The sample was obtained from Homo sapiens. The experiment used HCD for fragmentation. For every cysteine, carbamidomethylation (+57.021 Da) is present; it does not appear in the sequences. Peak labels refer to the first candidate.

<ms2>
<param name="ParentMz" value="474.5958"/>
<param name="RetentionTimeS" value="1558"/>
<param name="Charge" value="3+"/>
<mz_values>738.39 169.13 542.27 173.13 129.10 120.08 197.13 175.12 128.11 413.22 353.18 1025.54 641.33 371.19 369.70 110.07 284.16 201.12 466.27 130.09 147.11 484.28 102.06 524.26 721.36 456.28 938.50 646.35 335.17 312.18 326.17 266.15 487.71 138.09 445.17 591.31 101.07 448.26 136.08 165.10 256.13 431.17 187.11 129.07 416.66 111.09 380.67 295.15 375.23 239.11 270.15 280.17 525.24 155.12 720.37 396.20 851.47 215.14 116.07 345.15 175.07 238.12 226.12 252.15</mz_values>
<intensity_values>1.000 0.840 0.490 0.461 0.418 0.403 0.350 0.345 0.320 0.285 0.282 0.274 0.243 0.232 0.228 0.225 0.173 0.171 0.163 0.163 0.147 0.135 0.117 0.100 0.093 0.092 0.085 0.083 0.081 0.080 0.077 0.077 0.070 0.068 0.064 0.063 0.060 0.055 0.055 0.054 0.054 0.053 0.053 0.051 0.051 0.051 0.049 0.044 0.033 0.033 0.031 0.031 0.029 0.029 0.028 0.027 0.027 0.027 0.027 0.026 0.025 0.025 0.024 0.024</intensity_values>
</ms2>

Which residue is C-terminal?
Arginine, R.

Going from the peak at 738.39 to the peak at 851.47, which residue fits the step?
For a gap of 113.08, the match is leucine or isoleucine (L/I), with residue mass 113.08.

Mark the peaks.
102.06 (Imm-E), 110.07 (Imm-H), 169.13 (internal PV-CO), 173.13 (a2), 175.07 (internal SS), 175.12 (y1), 187.11 (internal VS), 197.13 (internal PV), 201.12 (b2), 239.11 (internal TH), 266.15 (internal PVS-H2O), 280.17 (b3-H2O), 284.16 (internal PVS), 295.15 (y2-NH3), 312.18 (y2), 326.17 (internal PVE), 369.70 (y6^2), 371.19 (internal PVSS), 396.20 (y3-NH3), 413.22 (y3), 456.28 (a5), 466.27 (b5-H2O), 484.28 (b5), 524.26 (y4-H2O), 525.24 (y4-NH3), 542.27 (y4), 641.33 (y5), 720.37 (y6-H2O), 721.36 (y6-NH3), 738.39 (y6), 851.47 (y7), 938.50 (y8), 1025.54 (y9)

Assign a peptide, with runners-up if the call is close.
1. VTPVSSIPVETHR - near certain

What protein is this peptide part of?
Endoplasmic reticulum transmembrane helix translocase (ATP13A1, Q9HD20), residues 557 to 569.

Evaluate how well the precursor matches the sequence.
The m/z should be 474.5964 in theory, so the error is -1.3 ppm.

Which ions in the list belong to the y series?
y1, y2, y3, y4, y5, y6, y7, y8 and y9.